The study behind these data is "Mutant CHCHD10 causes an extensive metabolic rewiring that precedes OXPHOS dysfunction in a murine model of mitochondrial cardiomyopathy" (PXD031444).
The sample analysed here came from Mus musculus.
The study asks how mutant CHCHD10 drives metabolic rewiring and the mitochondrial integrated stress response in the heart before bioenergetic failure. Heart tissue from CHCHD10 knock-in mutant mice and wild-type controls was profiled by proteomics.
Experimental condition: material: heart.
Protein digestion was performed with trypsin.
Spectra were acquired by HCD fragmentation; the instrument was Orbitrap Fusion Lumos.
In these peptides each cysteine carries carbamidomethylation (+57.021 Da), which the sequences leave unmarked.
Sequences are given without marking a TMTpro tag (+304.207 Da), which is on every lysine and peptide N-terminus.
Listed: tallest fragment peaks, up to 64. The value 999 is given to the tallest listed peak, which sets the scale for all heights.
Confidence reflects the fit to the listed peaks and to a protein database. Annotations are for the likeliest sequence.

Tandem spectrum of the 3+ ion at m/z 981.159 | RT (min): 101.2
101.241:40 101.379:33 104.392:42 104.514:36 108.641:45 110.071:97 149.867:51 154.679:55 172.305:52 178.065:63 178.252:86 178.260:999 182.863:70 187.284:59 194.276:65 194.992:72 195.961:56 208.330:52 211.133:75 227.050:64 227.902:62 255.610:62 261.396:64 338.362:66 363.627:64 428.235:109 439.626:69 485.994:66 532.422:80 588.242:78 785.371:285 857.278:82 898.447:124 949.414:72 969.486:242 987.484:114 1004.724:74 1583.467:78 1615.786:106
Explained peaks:
- 987.484: y7
- 1615.786: y13
- 785.371: b4
- 898.447: b5 +L
- 969.486: b6 +A
- 110.071: imm. H
Matches:
  DYSDLAPFITEGLEVHFVEHYR, probability 0.60